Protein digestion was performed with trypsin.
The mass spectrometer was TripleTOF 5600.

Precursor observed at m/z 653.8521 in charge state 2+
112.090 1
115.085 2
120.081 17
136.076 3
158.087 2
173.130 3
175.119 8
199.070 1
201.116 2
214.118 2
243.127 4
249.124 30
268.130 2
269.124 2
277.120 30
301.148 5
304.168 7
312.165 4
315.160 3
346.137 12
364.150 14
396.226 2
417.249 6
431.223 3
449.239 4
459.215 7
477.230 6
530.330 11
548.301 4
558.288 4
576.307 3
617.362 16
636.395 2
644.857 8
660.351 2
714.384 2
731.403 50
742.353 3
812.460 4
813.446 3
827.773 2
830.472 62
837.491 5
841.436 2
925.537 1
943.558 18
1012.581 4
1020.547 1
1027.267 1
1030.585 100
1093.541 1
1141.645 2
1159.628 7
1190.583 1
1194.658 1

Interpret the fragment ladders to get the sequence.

The precursor has m/z 653.8521 and charge 2+, which gives a neutral mass of 1305.690 Da.

Beginning at water plus a proton (19.018), read the y ions from the C-terminus:
y1 175.119: +156.101 = R
y3 417.249: +242.130 = a mass that would fit E + L/I, or K + N
y4 530.330: +113.081 = L/I
y5 617.362: +87.032 = S
y6 731.403: +114.041 = N
y7 830.472: +99.069 = V
y8 943.558: +113.086 = L/I
y9 1030.585: +87.027 = S
y10 1159.628: +129.043 = E
Taking the last y ion from MH+ leaves 147.07 = F

Stepping through the b ions from the N-terminus, beginning from a proton (1.007):
b2 277.120: +276.113 = a mass that would fit E + F
b3 364.150: +87.030 = S
b4 477.230: +113.080 = L/I
b5 576.307: +99.077 = V

From these steps alone: FESLVNSL(242.130 Da)R. Leu and Ile weigh the same, so both are written L.

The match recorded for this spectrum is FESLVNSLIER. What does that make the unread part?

- IE: calculated 242.127, observed 242.130
Whole peptide: calculated 1305.693 Da, measured 1305.690.

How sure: confident
Ions assigned:
175.119  y1
417.249  y3
530.330  y4
617.362  y5
731.403  y6
830.472  y7
943.558  y8
1030.585  y9
1159.628  y10
277.120  b2
364.150  b3
477.230  b4
576.307  b5
714.384  y6-NH3
812.460  y7-H2O
813.446  y7-NH3
925.537  y8-H2O
1012.581  y9-H2O
346.137  b3-H2O
558.288  b5-H2O
249.124  a2
449.239  a4
644.857  parent-H2O²⁺
214.118  int VN
301.148  int VNS
120.081  immonium F